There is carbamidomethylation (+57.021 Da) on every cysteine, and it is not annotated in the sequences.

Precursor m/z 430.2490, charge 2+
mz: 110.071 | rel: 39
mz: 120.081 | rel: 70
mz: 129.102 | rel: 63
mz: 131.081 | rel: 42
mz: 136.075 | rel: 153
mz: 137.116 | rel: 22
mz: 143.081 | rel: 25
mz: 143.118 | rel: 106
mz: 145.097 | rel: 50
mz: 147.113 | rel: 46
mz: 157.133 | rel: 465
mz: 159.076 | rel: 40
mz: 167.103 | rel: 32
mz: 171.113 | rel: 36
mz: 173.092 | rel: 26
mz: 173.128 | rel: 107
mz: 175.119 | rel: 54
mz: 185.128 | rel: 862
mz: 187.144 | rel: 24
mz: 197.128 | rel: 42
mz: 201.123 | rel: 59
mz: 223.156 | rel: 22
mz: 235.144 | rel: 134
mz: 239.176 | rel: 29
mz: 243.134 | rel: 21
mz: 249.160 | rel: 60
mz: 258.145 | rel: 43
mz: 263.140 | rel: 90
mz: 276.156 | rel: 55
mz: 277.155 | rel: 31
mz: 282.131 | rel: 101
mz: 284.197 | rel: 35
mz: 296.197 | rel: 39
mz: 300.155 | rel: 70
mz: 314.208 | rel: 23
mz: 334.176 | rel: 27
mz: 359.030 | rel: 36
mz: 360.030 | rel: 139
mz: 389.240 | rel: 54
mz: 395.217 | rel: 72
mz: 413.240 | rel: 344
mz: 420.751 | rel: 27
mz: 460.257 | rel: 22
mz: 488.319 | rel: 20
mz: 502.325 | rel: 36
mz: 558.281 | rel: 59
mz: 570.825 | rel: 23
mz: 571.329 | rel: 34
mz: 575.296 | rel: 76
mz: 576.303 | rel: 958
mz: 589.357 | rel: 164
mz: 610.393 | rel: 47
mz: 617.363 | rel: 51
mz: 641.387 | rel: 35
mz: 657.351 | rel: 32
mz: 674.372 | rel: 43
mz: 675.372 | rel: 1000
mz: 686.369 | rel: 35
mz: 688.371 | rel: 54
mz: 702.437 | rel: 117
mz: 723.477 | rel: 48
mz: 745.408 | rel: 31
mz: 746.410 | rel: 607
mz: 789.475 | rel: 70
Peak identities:
136.075: immonium Y
143.118: int. AV-CO
157.133: a(2)
171.113: int. AV
185.128: b(2)
235.144: int. VY-CO
249.160: int. YI-CO
263.140: int. VY
277.155: int. YI
284.197: b(3)
300.155: y(2)
334.176: int. AVY
413.240: y(3)
576.303: y(4)
675.372: b(6)
746.410: y(6)
Best match: LAVYIDR(+10), 0.99
Formula: C33[13C]6H64N6[15N]4O11
Bond coverage: 6 of 6
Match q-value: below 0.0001
Taxon: Homo sapiens
Neutral mass: 858.483 Da
Residues whose order the peaks leave open: none

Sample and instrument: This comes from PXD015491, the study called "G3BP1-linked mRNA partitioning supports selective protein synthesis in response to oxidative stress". The sample was prepared from Homo sapiens. The sample: strain: PC-3; material: cells; extract: streptavidin pull-down of APEX-biotinylated proteins; silac mix: light empty-vector APEX control and heavy APEX-G3BP1. The proteins underwent trypsin digestion. MS instrument: Orbitrap Fusion Lumos | fragmentation: HCD.